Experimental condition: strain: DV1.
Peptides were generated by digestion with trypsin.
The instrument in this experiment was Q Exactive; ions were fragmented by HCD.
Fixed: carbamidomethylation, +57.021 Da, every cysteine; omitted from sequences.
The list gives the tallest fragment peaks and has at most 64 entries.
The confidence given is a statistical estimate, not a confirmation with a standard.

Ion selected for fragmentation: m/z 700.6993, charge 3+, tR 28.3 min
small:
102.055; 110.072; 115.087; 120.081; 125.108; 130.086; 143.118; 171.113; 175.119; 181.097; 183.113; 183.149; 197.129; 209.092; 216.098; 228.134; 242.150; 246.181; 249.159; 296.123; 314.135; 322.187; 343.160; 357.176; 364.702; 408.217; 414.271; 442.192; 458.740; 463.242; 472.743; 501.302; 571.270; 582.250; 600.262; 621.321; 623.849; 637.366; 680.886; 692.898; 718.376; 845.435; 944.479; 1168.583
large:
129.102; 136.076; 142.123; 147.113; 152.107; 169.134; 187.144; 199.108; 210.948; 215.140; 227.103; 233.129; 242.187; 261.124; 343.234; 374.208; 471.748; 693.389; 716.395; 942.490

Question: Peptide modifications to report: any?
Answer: The answer is no.

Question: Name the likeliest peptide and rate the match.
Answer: LTPYLKSEPEPESQSAPVK
Posterior probability: 99%
Also possible: nothing close

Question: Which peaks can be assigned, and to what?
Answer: {"y1+": 147.11, "y2+": 246.18, "y3+": 343.23, "y4+": 414.27, "y5+": 501.30, "y7+": 716.40, "y8+": 845.44, "y9+": 942.49, "y9++": 471.75, "y11+": 1168.58, "b2+": 215.14, "y1-H2O+": 129.10, "y1-NH3+": 130.09, "y5-H2O++": 242.15, "b2-H2O+": 197.13, "a2+": 187.14, "int. SEP-H2O": 296.12, "int. SEP": 314.14, "int. PYL": 374.21, "int. PESQ": 442.19, "int. PESQSA": 600.26, "int. PYLKSE": 718.38, "immonium E": 102.06, "immonium Y": 136.08}